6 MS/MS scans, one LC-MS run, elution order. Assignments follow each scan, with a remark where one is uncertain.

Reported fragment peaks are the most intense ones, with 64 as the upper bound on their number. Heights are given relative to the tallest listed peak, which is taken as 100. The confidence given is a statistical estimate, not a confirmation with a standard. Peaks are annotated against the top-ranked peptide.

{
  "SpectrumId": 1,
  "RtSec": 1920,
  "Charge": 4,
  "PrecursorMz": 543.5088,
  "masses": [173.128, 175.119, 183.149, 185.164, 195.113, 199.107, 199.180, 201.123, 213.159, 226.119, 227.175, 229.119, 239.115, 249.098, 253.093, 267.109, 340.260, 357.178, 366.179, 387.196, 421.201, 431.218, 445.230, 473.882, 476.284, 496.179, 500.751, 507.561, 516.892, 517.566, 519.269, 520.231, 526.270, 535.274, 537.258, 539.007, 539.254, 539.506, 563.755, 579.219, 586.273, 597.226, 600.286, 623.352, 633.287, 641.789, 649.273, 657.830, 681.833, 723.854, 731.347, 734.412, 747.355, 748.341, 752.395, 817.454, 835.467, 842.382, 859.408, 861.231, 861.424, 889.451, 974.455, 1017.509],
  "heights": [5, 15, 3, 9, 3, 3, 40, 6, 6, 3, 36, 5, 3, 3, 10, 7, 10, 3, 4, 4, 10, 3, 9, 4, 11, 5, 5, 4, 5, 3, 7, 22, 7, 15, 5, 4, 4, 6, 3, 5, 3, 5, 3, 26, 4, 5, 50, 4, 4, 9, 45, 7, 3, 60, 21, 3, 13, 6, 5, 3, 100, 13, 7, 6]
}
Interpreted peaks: 175.119 is y1, 476.284 is y4, 623.352 is y5, 752.395 is y6, 889.451 is y7, 445.230 is y7++, 1017.509 is y8, 723.854 is y12++, 267.109 is b2, 496.179 is b4, 597.226 is b5, 641.789 is b11++, 473.882 is b12+++, 516.892 is b13+++, 500.751 is y8-NH3++, 657.830 is y11-NH3++, 249.098 is b2-H2O, 579.219 is b5-H2O, 239.115 is a2, 539.007 is p-H2O++++, 539.254 is p-NH3++++, 539.506 is p-NH3++++ isotope
Match: HENN[Deamidated]TKDNSIQHEFSLTR
ID confidence: 55%
Other contenders: HEN[Deamidated]NTKDNSIQHEFSLTR (prob. 45%)
The fragments leave the site open.

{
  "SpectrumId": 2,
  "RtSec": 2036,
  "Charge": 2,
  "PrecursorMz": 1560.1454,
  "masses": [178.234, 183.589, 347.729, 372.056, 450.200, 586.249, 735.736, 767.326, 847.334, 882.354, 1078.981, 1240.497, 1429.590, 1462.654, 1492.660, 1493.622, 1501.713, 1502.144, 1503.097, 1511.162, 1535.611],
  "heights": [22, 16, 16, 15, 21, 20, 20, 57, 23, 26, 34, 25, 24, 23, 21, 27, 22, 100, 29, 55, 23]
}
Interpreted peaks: 450.200 is y4, 767.326 is y7, 882.354 is y8, 1240.497 is y12, 1535.611 is y15
Match: SSSSTTASSS[Phospho]PSTVVHSAHSEAADSTEMGDK picked at isotope +1
ID confidence: 15%
Other contenders: SS[Phospho]SSTTASSSPSTVVHSAHSEAADSTEMGDK picked at isotope +1 (prob. 5%); SSSS[Phospho]TTASSSPSTVVHSAHSEAADSTEMGDK picked at isotope +1 (prob. 5%); SSS[Phospho]STTASSSPSTVVHSAHSEAADSTEMGDK picked at isotope +1 (prob. 5%); another sequence or form (prob. 70%)
The fragments leave the site open.

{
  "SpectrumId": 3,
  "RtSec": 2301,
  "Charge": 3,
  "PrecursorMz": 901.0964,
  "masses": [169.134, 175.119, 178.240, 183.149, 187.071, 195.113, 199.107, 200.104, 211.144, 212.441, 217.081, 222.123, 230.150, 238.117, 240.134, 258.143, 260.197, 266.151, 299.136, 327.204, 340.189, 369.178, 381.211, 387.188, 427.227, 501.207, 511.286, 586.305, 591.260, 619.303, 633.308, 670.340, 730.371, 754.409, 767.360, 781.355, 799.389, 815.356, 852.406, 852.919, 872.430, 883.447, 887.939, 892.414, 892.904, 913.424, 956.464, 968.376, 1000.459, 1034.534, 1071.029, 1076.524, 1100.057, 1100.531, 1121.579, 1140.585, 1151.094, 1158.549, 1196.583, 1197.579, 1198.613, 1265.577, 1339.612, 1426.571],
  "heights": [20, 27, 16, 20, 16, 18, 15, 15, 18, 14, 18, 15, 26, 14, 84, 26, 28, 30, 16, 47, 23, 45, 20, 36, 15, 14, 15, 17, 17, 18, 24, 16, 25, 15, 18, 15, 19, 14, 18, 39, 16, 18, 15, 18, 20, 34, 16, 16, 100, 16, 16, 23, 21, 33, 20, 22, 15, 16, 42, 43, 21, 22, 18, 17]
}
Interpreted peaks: 381.211 is y3, 670.340 is y6, 799.389 is y7, 913.424 is y8, 1000.459 is y9, 1196.583 is y11, 781.355 is y14++, 258.143 is b2, 387.188 is b3, 1265.577 is y12-H3PO4, 633.308 is y12-H3PO4++, 240.134 is b2-H2O, 369.178 is b3-H2O, 1034.534 is b9-H2O, 1121.579 is b10-H2O, 230.150 is a2, 327.204 is internal PTK, 340.189 is internal PLE, 1197.579 is y11 isotope
Match: EKEPTKPLESPTS[Phospho]PVSNETTSSFK picked at isotope +1
ID confidence: 65%
Other contenders: EKEPTKPLES[Phospho]PTSPVSNETTSSFK picked at isotope +1 (prob. 15%); another sequence or form (prob. 20%)
The fragments leave the site open.

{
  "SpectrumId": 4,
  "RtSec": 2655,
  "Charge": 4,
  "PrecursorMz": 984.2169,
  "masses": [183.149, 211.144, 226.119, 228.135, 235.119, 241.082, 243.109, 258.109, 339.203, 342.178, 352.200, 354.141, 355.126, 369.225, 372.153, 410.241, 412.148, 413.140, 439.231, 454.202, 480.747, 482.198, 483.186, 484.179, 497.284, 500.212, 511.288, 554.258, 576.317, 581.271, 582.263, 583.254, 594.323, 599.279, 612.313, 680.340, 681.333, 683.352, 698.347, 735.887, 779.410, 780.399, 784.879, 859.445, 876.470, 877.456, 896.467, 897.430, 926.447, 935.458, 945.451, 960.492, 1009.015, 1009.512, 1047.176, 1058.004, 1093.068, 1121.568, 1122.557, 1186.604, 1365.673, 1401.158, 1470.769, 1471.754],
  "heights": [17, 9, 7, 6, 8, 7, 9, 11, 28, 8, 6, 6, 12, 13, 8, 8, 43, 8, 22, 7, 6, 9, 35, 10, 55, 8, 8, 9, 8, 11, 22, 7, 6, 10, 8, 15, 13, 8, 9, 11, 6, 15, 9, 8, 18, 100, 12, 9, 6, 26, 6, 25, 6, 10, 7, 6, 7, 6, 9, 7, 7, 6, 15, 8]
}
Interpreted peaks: 369.225 is y3, 497.284 is y5, 612.313 is y6, 683.352 is y7, 342.178 is y7++, 780.399 is y8, 877.456 is y9, 439.231 is y9++, 945.451 is y18++, 1058.004 is y20++, 258.109 is b2, 372.153 is b3, 500.212 is b5, 599.279 is b6, 698.347 is b7, 352.200 is y3-NH3, 960.492 is y10-H2O, 480.747 is y10-H2O++, 1470.769 is y15-H2O, 1471.754 is y15-NH3, 735.887 is y15-H2O++, 779.410 is y16-H3PO4++, 896.467 is y18-H3PO4++, 1009.015 is y20-H3PO4++, 1093.068 is y22-H3PO4++, 1121.568 is y23-H3PO4++, 241.082 is b2-NH3, 354.141 is b3-H2O, 355.126 is b3-NH3, 412.148 is b4-NH3, 482.198 is b5-H2O, 483.186 is b5-NH3, 581.271 is b6-H2O, 680.340 is b7-H2O, 183.149 is internal PL-CO, 211.144 is internal PL, 226.119 is internal PQ, 228.135 is internal GAV, 235.119 is internal PH, 243.109 is internal NGA, 339.203 is internal PLQ, 410.241 is internal PLQA, 511.288 is internal PPSTK, 1009.512 is y20-H3PO4++ isotope
Match: QENGAVVPLQAGDGEEGPAPQPHS[Phospho]PPSTKTPPAN[Deamidated]GAPPR
ID confidence: 90%
Other contenders: none found
Order not shown by the fragments: Q1-E2, G4-A5, P8-A19, P20-Q21, P22-T30, G35-A36, P37-R39

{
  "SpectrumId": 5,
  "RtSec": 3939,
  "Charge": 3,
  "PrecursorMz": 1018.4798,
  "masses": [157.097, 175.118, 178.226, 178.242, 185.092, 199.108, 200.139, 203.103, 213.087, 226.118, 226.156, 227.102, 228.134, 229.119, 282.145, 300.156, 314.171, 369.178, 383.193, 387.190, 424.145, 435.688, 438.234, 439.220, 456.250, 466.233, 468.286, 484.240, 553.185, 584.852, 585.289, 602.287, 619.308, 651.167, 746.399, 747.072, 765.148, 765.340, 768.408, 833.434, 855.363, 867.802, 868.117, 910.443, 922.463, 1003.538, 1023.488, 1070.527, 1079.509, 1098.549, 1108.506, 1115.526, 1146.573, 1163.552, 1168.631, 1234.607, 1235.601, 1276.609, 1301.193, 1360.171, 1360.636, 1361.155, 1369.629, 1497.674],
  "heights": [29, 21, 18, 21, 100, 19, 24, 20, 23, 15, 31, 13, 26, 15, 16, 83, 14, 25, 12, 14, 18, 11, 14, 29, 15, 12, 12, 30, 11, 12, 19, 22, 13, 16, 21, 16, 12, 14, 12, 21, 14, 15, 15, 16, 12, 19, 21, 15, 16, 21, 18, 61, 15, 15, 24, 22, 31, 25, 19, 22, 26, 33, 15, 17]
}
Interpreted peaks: 203.103 is y2, 300.156 is y3, 387.190 is y4, 484.240 is y5, 585.289 is y6, 228.134 is b2, 456.250 is b4, 619.308 is b5, 185.092 is y2-H2O, 282.145 is y3-H2O, 369.178 is y4-H2O, 466.233 is y5-H2O, 438.234 is b4-H2O, 439.220 is b4-NH3, 602.287 is b5-NH3, 765.340 is b6-NH3, 200.139 is a2, 226.118 is internal PGA, 383.193 is internal PSTP
Match: QVVEYYASQGIS[Phospho]PGAPRPSTPAMTPSPSP picked at isotope +1
ID confidence: 50%
Other contenders: QVVEYYASQGISPGAPRPST[Phospho]PAMTPSPSP picked at isotope +1 (prob. 20%); QVVEYYAS[Phospho]QGISPGAPRPSTPAMTPSPSP picked at isotope +1 (prob. 10%); QVVEYYASQGISPGAPRPS[Phospho]TPAMTPSPSP picked at isotope +1 (prob. 5%); another sequence or form (prob. 15%)
The fragments leave the site open.

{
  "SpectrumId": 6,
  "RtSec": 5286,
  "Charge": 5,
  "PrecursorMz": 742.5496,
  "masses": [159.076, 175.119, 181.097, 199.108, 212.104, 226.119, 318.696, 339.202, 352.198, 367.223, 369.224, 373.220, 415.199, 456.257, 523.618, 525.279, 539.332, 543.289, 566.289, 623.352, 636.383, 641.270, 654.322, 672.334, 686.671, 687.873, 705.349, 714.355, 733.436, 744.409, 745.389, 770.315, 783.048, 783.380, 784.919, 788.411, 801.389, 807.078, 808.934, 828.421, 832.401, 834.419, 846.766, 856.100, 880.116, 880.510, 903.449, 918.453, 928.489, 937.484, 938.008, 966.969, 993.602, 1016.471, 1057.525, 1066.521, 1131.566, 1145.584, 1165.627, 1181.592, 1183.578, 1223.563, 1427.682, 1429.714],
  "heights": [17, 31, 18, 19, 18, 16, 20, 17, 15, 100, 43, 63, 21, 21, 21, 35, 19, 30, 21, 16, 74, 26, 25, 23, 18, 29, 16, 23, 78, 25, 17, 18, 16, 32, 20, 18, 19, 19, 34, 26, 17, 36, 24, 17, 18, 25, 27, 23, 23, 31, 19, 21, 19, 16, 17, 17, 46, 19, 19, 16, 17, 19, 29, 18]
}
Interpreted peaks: 175.119 is y1, 373.220 is y3, 641.270 is y5, 770.315 is y6, 880.510 is b8, 993.602 is b9, 623.352 is b11++, 687.873 is b12++, 744.409 is b13++, 808.934 is b14++, 1181.592 is b20++, 807.078 is b21+++, 856.100 is b22+++, 456.257 is y4-H3PO4, 543.289 is y5-H3PO4, 672.334 is y6-H3PO4, 801.389 is y7-H3PO4, 928.489 is b16-H2O++
Match: LLRPSLAELHDELEKEPFEDGFANGEEST[Phospho]PTR picked at isotope +2
ID confidence: 75%
Other contenders: LLRPSLAELHDELEKEPFEDGFAN[Deamidated]GEES[Phospho]TPTR picked at isotope +1 (prob. 15%); another sequence or form (prob. 10%)

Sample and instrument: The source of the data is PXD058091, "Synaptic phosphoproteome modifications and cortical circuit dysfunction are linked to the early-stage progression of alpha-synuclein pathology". Organism(s): Mus musculus. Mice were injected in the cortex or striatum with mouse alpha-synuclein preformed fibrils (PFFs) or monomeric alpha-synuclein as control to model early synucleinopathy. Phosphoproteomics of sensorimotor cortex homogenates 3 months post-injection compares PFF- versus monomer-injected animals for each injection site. The sample: strain: C57; material: sensorimotor cortex homogenate; treatment: alpha-synuclein preformed fibrils; time: 3 months post-injection; extract: phosphopeptide enrichment (PolyMAC). Protein digestion was performed with trypsin. Precursors were fragmented using HCD; instrument: Orbitrap Fusion Lumos.